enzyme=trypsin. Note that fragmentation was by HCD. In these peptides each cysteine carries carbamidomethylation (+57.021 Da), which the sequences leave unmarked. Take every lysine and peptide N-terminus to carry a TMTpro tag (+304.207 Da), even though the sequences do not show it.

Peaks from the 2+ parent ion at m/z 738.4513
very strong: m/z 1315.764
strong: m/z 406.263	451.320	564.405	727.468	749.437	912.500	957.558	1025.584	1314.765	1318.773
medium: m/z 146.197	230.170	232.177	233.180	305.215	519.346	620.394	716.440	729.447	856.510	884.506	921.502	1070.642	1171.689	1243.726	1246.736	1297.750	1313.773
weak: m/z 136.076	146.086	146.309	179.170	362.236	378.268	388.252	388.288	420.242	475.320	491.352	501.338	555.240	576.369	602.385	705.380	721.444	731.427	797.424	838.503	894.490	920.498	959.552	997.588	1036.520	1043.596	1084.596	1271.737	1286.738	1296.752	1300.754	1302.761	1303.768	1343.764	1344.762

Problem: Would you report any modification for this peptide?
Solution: Negative.

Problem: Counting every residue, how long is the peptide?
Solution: 7 residues in total.

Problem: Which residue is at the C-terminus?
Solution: K = lysine.

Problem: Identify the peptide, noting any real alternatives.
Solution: TLTEYLK
Confidence: firm, 99%
Next best: none close

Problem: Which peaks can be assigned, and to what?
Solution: 136.076 = Imm-Y, 305.215 = cleaved tag, 378.268 = a1+, 406.263 = b1+, 420.242 = y4-NH3++, 451.320 = y1+, 491.352 = a2+, 501.338 = b2-H2O+, 519.346 = b2+, 564.405 = y2+, 602.385 = b3-H2O+, 620.394 = b3+, 721.444 = a4+, 727.468 = y3+, 729.447 = prec-H2O++, 731.427 = b4-H2O+, 749.437 = b4+, 838.503 = y4-H2O+, 856.510 = y4+, 884.506 = a5+, 894.490 = b5-H2O+, 912.500 = b5+, 957.558 = y5+, 997.588 = a6+, 1025.584 = b6+, 1070.642 = y6+